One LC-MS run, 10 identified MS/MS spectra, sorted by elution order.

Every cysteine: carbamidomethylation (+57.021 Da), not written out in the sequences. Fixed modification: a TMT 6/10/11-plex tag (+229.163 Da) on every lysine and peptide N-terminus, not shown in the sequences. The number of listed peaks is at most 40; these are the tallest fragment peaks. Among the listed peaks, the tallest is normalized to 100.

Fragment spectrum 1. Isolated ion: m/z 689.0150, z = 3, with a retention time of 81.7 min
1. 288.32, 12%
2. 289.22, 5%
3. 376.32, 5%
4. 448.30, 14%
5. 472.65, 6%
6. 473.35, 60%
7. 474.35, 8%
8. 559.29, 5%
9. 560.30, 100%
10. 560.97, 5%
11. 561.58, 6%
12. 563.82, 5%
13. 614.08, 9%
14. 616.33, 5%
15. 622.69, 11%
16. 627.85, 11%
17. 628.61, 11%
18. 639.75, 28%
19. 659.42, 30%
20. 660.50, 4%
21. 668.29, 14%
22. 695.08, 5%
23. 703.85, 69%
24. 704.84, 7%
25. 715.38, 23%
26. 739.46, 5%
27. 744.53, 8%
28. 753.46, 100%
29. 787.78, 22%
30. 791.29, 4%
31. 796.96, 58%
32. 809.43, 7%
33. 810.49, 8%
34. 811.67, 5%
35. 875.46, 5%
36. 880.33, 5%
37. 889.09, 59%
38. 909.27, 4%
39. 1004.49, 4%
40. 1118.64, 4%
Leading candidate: SMPAVCENCGAVSPK, 0.99
Taxon: Paratrimastix pyriformis
Peak identities: b12²⁺ at 753.46, y3 at 560.30, b11²⁺ at 703.85, y2 at 473.35, b13²⁺ at 796.96, y4 at 659.42, b9²⁺ at 639.75, b5 at 715.38, b13-H2O²⁺ at 787.78, b10²⁺ at 668.29, b2 at 448.30, b12-H2O²⁺ at 744.53, y13²⁺ at 809.43, b4 at 616.33, b6 at 875.46, y1 at 376.32, b8 at 1118.64, y4 M+1 at 660.50, b7 at 1004.49

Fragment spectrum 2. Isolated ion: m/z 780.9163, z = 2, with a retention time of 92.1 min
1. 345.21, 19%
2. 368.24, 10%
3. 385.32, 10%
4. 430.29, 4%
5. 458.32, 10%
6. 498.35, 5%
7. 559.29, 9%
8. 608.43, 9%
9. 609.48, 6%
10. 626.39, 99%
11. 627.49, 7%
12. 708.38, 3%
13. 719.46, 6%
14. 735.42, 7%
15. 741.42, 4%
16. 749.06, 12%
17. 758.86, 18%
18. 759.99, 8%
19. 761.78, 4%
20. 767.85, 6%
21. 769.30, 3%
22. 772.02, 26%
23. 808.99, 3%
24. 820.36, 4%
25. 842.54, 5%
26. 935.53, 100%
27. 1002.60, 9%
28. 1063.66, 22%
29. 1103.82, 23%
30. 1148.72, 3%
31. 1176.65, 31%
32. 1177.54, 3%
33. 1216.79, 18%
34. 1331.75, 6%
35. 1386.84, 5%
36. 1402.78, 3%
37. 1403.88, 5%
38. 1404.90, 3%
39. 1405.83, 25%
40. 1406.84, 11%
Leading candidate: DITCTDQIPLR, 0.99
Taxon: Paratrimastix pyriformis
Peak identities: b6 at 935.53, y5 at 626.39, b8 at 1176.65, parent-H2O²⁺ at 772.02, y9 at 1103.82, b7 at 1063.66, b1 at 345.21, y10 at 1216.79, y3 at 385.32, y3-NH3 at 368.24, b2 at 458.32, y8 at 1002.60, b3 at 559.29, y5 M+1 at 627.49, b4 at 719.46, y4 at 498.35, y7 at 842.54, b10 at 1386.84, b5 at 820.36, y6 at 741.42, a2 at 430.29, b8 M+1 at 1177.54, a8 at 1148.72

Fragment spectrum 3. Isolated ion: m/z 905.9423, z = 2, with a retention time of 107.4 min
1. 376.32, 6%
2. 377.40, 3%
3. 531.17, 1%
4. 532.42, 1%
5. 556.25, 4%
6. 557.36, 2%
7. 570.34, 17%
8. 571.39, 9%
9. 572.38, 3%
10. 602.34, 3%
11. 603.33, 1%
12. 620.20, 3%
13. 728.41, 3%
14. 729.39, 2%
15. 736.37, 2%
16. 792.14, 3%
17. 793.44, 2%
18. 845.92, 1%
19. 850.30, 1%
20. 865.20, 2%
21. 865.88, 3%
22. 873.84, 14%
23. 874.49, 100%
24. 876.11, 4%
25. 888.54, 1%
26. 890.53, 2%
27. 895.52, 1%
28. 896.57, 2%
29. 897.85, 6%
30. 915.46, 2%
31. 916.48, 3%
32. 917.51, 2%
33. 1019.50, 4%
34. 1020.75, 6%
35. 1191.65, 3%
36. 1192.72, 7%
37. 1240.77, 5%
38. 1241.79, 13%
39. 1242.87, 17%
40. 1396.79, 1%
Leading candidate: M[+15.9949]QDGDAVINWNFR, 0.90
Taxon: Paratrimastix pyriformis
Peak identities: y8 at 1019.50, b5 at 792.14, y10 at 1191.65, b3-H2O at 602.34, b3 at 620.20, y5 at 736.37

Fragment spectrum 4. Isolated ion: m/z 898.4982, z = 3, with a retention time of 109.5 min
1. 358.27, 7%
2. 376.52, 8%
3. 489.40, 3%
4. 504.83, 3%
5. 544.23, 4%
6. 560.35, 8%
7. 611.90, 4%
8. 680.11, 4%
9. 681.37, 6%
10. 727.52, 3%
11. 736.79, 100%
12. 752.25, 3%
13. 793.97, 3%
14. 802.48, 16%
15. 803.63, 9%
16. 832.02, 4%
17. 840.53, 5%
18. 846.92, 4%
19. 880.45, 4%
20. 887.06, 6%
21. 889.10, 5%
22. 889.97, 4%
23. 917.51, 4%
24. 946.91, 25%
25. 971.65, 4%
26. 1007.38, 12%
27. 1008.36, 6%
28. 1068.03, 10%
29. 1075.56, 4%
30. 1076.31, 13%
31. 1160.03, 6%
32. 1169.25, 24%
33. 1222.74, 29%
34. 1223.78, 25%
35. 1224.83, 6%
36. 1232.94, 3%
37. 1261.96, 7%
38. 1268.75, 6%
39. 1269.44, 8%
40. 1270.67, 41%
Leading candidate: QWHAQQVDIGIRDDLEALK, 0.99
Taxon: Paratrimastix pyriformis
Peak identities: y11²⁺ at 736.79, b8 at 1222.74, b14²⁺ at 946.91, b8 M+1 at 1223.78, y5 at 802.48, y16²⁺ at 1007.38, b16²⁺ at 1068.03, y5 M+1 at 803.63, y3 at 560.35, b3 at 681.37, b13²⁺ at 889.10, b2 at 544.23, y6 at 917.51, y10²⁺ at 680.11, b5 at 880.45, y15²⁺ at 971.65, y17²⁺ at 1075.56, b8²⁺ at 611.90, y11-H2O²⁺ at 727.52, b6²⁺ at 504.83, b4 at 752.25, y12²⁺ at 793.97, y2 at 489.40

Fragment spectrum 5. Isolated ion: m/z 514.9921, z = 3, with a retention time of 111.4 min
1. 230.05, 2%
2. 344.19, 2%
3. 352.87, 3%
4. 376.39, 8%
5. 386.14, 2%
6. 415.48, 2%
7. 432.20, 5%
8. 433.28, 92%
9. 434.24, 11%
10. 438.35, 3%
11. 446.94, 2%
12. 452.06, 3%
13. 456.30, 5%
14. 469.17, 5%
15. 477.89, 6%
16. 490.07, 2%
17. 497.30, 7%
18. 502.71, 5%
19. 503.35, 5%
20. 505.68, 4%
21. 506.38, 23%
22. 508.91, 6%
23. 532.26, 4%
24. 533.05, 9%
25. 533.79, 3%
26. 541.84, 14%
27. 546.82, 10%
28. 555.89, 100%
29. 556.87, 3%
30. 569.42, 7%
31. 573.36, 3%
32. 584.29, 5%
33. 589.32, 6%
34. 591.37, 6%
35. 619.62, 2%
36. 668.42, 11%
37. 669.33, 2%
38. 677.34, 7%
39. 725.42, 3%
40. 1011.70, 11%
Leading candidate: ILLVGNDGVGK, 0.99
Taxon: Paratrimastix pyriformis
Peak identities: b9²⁺ at 555.89, y2 at 433.28, b8²⁺ at 506.38, b8 at 1011.70, y2 M+1 at 434.24, b4 at 668.42, b9-H2O²⁺ at 546.82, y1 at 376.39, b8-H2O²⁺ at 497.30, b3 at 569.42, b7²⁺ at 477.89, y4 at 589.32, b2 at 456.30, b10²⁺ at 584.29, y3 at 532.26, y5²⁺ at 352.87, b5 at 725.42, b4 M+1 at 669.33

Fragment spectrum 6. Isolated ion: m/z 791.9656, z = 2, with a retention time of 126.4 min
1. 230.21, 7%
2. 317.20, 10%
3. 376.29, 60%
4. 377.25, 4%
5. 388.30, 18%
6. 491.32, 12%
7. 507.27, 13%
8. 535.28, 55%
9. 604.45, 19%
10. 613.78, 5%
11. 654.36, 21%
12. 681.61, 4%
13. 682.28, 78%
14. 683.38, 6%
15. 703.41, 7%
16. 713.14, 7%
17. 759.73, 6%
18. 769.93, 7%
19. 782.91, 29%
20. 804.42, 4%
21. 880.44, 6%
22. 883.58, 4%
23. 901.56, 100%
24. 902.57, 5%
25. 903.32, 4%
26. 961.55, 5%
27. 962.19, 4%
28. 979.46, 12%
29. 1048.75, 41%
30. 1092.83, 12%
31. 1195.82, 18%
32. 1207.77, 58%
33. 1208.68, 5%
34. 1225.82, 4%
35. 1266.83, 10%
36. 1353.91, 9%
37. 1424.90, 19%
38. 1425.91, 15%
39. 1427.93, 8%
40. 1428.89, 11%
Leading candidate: SAFFPTVLDK, 0.99
Taxon: Paratrimastix pyriformis
Peak identities: y6 at 901.56, b4 at 682.28, y1 at 376.29, b9 at 1207.77, b3 at 535.28, y7 at 1048.75, parent-H2O²⁺ at 782.91, a4 at 654.36, y3 at 604.45, b2 at 388.30, y8 at 1195.82, a3 at 507.27, b8 at 1092.83, y2 at 491.32, b7 at 979.46, y9 at 1266.83, b1 at 317.20, y4 at 703.41, b6 at 880.44, b4 M+1 at 683.38, b7-H2O at 961.55, b9 M+1 at 1208.68, y6 M+1 at 902.57, y6-H2O at 883.58, y1 M+1 at 377.25, y5 at 804.42

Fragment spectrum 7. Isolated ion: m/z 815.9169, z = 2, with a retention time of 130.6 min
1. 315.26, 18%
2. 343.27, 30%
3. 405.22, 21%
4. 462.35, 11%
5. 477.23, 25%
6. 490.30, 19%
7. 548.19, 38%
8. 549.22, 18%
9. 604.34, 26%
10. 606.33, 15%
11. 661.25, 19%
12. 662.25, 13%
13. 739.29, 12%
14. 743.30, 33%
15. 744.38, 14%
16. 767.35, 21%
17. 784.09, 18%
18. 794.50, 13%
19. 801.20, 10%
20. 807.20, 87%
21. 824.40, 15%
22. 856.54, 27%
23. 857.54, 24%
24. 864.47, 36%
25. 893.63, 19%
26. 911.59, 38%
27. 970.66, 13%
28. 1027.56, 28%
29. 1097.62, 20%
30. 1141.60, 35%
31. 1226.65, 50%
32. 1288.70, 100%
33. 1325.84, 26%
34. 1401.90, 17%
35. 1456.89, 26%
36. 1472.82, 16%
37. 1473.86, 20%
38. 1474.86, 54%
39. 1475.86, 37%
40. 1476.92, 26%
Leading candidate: LFNYGSWEVMR, 0.99
Taxon: Paratrimastix pyriformis
Peak identities: y10 at 1288.70, parent-H2O²⁺ at 807.20, b8 at 1226.65, b6 at 911.59, y7 at 864.47, y9 at 1141.60, b1 at 343.27, y8 at 1027.56, b9 at 1325.84, b10 at 1456.89, b3 at 604.34, y3 at 405.22, b4 at 767.35, b7 at 1097.62, b2 at 490.30, b6-H2O at 893.63, a1 at 315.26, b5 at 824.40, a2 at 462.35

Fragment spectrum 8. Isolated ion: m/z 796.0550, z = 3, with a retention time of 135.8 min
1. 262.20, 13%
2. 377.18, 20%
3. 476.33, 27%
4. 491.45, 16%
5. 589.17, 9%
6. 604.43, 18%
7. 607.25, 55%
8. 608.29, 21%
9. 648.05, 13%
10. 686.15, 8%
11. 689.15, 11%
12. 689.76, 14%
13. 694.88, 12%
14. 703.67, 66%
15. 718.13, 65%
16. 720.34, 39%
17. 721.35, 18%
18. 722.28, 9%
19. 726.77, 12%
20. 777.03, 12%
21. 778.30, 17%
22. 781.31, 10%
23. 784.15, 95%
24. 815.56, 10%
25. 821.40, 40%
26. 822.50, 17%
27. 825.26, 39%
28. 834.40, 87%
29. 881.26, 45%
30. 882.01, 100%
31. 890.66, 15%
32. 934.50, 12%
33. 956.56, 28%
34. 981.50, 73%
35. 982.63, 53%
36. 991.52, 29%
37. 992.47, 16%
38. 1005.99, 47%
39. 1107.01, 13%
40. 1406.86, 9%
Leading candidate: SDLCEFPESTGLTIMVDSR, 0.99
Taxon: Paratrimastix pyriformis
Peak identities: b5 at 834.40, b6 at 981.50, y13²⁺ at 703.67, b11-H2O²⁺ at 718.13, y5 at 607.25, b6 M+1 at 982.63, y7 at 821.40, y6 at 720.34, y9 at 991.52, y4 at 476.33, y5 M+1 at 608.29, y3 at 377.18, y6 M+1 at 721.35, b8²⁺ at 604.43, y7 M+1 at 822.50, b6²⁺ at 491.45, y9 M+1 at 992.47, b14²⁺ at 890.66, y2 at 262.20, b9²⁺ at 648.05, b18²⁺ at 1107.01, y14²⁺ at 777.03, b11²⁺ at 726.77, y8 at 934.50

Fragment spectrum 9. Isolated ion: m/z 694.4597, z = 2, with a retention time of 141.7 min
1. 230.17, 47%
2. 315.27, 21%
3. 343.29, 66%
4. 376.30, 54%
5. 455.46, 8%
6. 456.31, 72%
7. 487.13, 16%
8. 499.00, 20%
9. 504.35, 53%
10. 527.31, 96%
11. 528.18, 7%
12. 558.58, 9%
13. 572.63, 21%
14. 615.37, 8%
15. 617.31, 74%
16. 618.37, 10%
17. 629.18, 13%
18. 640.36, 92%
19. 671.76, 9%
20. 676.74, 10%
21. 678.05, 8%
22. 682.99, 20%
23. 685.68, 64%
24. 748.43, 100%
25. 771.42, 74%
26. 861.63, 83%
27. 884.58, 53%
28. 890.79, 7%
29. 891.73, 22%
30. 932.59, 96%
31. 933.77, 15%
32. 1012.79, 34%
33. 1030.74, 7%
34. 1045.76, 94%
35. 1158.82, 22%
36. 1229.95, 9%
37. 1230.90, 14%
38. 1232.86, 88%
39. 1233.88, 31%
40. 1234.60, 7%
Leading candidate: LLALMLQK, 0.99
Taxon: Paratrimastix pyriformis
Peak identities: y4 at 748.43, y6 at 932.59, b3 at 527.31, y7 at 1045.76, b4 at 640.36, y5 at 861.63, y3 at 617.31, b5 at 771.42, b2 at 456.31, b1 at 343.29, parent-H2O²⁺ at 685.68, y1 at 376.30, b6 at 884.58, y2 at 504.35, b7 at 1012.79, a1 at 315.27, y6 M+1 at 933.77, y3 M+1 at 618.37, b3 M+1 at 528.18

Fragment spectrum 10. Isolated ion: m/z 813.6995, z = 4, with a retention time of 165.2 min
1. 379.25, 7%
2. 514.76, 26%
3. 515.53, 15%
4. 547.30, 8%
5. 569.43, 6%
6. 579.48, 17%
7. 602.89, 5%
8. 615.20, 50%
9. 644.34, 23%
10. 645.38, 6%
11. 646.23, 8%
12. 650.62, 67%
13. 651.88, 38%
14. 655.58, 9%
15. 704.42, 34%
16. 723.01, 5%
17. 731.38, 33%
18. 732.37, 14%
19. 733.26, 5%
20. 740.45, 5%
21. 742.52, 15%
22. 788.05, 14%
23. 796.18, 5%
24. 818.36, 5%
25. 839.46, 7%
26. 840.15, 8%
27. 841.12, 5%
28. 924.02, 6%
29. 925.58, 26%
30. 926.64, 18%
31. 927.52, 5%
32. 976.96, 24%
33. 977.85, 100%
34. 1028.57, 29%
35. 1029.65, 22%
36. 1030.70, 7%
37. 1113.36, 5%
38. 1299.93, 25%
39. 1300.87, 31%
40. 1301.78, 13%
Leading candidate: SMAVISPLEAAPPALPAPPAIPSLSPSPMGR, 0.90
Taxon: Paratrimastix pyriformis
Peak identities: b11²⁺ at 650.62, y7 at 731.38, y10 at 1028.57, y10²⁺ or b8²⁺ at 514.76, y20²⁺ at 976.96, y6 at 644.34, y10 M+1 at 1029.65, b9²⁺ at 579.48, y16²⁺ at 788.05, y7 M+1 at 732.37, y13²⁺ at 655.58, y5 at 547.30, b15²⁺ at 839.46, y6 M+1 at 645.38, b6 at 818.36

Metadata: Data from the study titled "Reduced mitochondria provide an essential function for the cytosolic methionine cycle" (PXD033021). Organism of origin: Paratrimastix pyriformis. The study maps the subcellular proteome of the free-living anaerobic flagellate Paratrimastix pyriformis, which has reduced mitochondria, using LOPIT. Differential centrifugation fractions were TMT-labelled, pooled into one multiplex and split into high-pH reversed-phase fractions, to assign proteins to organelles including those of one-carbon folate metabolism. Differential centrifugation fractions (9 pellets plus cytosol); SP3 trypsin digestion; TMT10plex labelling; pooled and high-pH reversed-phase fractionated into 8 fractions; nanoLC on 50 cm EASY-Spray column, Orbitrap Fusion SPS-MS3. Sample details: material: cells; tmt channels: differential centrifugation subcellular fractions (LOPIT). Proteins were subjected to digestion with trypsin. The measurements used Orbitrap Fusion as the mass spectrometer and CID for fragmentation. Fragment masses are of low resolution, good to about 0.5 m/z.